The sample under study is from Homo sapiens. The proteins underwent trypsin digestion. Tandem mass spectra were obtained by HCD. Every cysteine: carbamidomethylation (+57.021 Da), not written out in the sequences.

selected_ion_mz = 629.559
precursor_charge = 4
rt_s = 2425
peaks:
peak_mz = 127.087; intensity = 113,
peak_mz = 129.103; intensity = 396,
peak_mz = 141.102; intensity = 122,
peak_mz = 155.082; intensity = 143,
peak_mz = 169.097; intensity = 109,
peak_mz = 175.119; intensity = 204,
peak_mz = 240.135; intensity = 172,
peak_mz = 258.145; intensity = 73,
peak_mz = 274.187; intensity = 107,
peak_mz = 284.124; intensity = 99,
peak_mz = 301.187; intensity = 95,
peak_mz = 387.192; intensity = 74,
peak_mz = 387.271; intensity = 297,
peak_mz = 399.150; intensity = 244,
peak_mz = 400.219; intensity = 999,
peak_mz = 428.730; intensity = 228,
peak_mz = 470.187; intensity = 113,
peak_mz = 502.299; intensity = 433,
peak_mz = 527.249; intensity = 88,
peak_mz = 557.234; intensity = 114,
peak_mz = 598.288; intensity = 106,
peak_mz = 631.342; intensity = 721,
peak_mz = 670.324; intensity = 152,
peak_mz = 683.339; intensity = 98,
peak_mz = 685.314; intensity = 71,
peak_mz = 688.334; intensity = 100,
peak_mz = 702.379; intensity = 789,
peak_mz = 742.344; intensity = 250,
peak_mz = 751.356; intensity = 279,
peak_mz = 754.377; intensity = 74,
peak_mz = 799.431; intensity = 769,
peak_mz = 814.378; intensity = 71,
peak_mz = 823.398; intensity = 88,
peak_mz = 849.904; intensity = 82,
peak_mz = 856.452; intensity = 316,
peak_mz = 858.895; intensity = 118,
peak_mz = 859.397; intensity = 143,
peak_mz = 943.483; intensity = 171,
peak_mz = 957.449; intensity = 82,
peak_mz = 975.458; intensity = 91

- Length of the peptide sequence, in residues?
  Residue count: 24.

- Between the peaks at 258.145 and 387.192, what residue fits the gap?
  Gap of 129.047 observed, consistent with residue mass 129.043 for glutamate (E).

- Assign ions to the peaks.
  y1 = 175.119, y2 = 274.187, y3 = 387.271, y4 = 502.299, y5 = 631.342, y6 = 702.379, y7 = 799.431, y7++ = 400.219, y8 = 856.452, y8++ = 428.730, y9 = 943.483, b2 = 258.145, b3 = 387.192, b6 = 688.334, b9 = 975.458, b14++ = 751.356, b17++ = 858.895, b2-H2O = 240.135, b5-H2O = 557.234, b6-H2O = 670.324, b9-H2O = 957.449, b14-H2O++ = 742.344, internal-PG-CO = 127.087, internal-PA-CO = 141.102, internal-PG = 155.082, internal-PA = 169.097, internal-PGE = 284.124, internal-PGED = 399.150, internal-PGEDA = 470.187, b17++ isotope = 859.397

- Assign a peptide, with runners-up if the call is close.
  - EKEGMLMGVKPGEDASGPAEDLVR, 99%